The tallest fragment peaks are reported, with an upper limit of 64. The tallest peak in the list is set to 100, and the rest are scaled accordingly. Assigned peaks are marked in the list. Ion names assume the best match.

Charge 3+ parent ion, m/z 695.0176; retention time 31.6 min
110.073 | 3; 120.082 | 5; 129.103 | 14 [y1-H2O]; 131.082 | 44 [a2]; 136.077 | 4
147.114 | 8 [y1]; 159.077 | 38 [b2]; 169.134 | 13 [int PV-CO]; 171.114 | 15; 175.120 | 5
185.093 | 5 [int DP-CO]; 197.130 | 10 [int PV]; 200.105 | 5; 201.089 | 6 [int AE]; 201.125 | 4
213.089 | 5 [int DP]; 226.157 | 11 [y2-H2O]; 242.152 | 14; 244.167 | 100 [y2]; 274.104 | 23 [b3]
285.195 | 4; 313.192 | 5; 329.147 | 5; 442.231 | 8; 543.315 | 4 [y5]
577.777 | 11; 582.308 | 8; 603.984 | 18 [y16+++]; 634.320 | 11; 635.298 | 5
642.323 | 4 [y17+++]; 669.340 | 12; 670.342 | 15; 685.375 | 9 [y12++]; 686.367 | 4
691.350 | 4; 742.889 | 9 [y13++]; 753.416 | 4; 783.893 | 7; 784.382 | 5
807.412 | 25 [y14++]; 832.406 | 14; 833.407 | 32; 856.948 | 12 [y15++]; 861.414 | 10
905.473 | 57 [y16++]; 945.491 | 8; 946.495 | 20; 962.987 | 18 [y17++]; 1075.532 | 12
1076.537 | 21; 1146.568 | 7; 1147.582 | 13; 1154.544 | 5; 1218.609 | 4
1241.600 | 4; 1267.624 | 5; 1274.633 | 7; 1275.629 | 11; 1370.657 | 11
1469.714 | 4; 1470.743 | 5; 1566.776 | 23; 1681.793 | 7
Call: SADPVEDDRLAEELLADPK (99%)
Modifications: none
Cleavages seen: 9 of 18
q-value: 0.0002
Another precursor seems to contribute: IGAAELYSPYFR [z=2] - 171.11 (b2), 175.12 (y1), 242.15 (b3), 313.19 (b4), 442.23 (b5), 582.31 (y4), 669.34 (y5), 832.41 (y6), 945.49 (y7)

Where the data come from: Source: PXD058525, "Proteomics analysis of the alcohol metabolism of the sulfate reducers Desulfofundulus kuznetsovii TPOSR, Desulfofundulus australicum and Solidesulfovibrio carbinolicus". Sample conditions: material: cells; genotype: wild type; treatment: electron donor: ethanol; dose: 20 mM; medium: sulfate basal medium with cobalt and vitamin B12; time: mid-exponential phase. Peptides were generated by digestion with trypsin. Instrument: Orbitrap Exploris 480 (fragmentation by HCD).